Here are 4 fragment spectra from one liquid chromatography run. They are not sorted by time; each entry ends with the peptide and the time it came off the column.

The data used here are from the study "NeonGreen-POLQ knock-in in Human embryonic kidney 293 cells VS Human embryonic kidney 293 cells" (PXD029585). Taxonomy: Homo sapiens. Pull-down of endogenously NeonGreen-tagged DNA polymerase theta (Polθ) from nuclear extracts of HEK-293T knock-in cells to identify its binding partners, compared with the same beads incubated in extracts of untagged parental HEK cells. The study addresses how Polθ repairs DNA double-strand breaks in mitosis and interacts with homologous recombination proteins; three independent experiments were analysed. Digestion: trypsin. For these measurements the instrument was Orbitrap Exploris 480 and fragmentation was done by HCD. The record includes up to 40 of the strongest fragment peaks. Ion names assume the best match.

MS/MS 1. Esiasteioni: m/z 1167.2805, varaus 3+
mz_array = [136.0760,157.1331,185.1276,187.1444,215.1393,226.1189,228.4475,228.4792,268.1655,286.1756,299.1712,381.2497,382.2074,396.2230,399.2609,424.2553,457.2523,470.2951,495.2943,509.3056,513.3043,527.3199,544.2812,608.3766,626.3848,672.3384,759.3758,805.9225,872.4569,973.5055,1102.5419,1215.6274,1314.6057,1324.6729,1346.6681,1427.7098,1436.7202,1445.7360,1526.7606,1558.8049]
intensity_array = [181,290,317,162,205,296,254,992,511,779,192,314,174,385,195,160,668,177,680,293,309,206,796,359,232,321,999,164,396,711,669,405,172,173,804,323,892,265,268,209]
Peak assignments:
759.3758: y7
1346.6681: y12
544.2812: y5
286.1756: b3
973.5055: y9
1102.5419: y10
457.2523: y4
268.1655: b3-H2O
1215.6274: y11
872.4569: y8
608.3766: b7-H2O
1427.7098: y13-H2O
672.3384: y6
185.1276: b2
381.2497: b4-H2O
226.1189: int. PQ
509.3056: b6-H2O
157.1331: a2
1445.7360: y13
626.3848: b7
1558.8049: y14
527.3199: b6
215.1393: int. IT
399.2609: b4
470.2951: b5
382.2074: int. GVPQ
187.1444: int. IT-CO
Candidates:
#1 AITIAGVPQSVTECVKQICLVMLETLSQSPQGR, probability 99%
tR = 96.6 min

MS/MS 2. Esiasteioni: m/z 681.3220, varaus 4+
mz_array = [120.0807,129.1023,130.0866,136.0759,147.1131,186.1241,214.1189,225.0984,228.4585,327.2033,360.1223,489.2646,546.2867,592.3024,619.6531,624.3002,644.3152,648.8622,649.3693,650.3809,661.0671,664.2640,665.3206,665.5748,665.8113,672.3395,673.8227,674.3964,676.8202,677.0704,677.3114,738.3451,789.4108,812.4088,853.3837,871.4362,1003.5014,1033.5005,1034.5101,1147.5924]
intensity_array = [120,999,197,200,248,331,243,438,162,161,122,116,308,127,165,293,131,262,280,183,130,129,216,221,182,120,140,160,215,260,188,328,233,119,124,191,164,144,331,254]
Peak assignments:
129.1023: y1-H2O
225.0984: b2
186.1241: int. KG
738.3451: b12²⁺
546.2867: y6
624.3002: y12²⁺
677.0704: precursor-NH3⁴⁺
147.1131: y1
789.4108: y8
665.5748: precursor-CH4SO⁴⁺+i
665.3206: precursor-CH4SO⁴⁺
676.8202: precursor-H2O⁴⁺
136.0759: Imm-Y
130.0866: y1-NH3
1003.5014: y10
673.8227: b11²⁺
592.3024: y12-CH4SO²⁺
853.3837: y16²⁺
360.1223: int. PM(ox)D
120.0807: Imm-F
489.2646: y5
Candidates:
#1 HSYFEKPKVDDEPM(ox)DVDKGPGSTK, probability 99%
tR = 33.4 min

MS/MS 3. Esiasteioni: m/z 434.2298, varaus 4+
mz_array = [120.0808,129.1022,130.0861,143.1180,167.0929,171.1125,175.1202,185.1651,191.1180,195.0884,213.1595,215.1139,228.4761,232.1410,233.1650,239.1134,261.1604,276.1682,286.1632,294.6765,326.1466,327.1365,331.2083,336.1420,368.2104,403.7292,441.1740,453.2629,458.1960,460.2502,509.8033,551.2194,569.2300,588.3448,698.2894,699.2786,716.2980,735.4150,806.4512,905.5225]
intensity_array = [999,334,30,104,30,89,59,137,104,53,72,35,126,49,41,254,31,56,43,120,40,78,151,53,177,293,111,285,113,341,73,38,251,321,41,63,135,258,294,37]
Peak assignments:
120.0808: Imm-F
460.2502: y4
588.3448: y5
806.4512: y7
403.7292: y7²⁺
453.2629: y8²⁺
735.4150: y6
239.1134: b2
569.2300: b5
368.2104: y6²⁺
331.2083: y3
185.1651: int. LV-CO
716.2980: b6
294.6765: y5²⁺
441.1740: b4
143.1180: int. VA-CO
171.1125: int. VA
509.8033: y9²⁺
213.1595: int. LV
699.2786: b6-NH3
175.1202: y1
276.1682: int. FK
232.1410: y2
286.1632: y5-NH3²⁺
698.2894: b6-H2O
233.1650: int. FL-CO
326.1466: b3
551.2194: b5-H2O
905.5225: y8
215.1139: y2-NH3
261.1604: int. FL
Candidates:
#1 THSDQFLVAFKEVGR, probability 99%
tR = 53.7 min

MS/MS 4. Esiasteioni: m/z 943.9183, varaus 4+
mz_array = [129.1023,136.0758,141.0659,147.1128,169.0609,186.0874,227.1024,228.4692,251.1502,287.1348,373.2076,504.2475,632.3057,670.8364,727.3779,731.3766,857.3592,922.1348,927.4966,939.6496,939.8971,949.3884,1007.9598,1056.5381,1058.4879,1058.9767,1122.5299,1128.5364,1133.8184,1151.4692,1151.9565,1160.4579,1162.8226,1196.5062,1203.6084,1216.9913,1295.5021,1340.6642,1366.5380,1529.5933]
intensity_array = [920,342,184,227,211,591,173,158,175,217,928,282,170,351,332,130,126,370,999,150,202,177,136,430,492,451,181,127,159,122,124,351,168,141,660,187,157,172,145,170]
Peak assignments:
927.4966: y8
373.2076: y3
129.1023: y1-H2O
1203.6084: y10
186.0874: b2
1058.4879: y18²⁺
1056.5381: y9
1160.4579: b21²⁺
670.8364: y11²⁺
136.0758: Imm-Y
727.3779: y12²⁺
504.2475: y4
147.1128: y1
287.1348: b3
169.0609: b2-NH3
1216.9913: b22²⁺
1122.5299: y19²⁺
949.3884: b25³⁺
251.1502: int. IH
227.1024: int. EP
1340.6642: y11
632.3057: y5
1529.5933: b14
1295.5021: b12
1366.5380: b13
1007.9598: y17²⁺
731.3766: y6
857.3592: b23³⁺
Candidates:
#1 ANTSGDFEKDDDAYKTEDSDDIHFEPVVQMPEK, probability 99%
tR = 59.6 min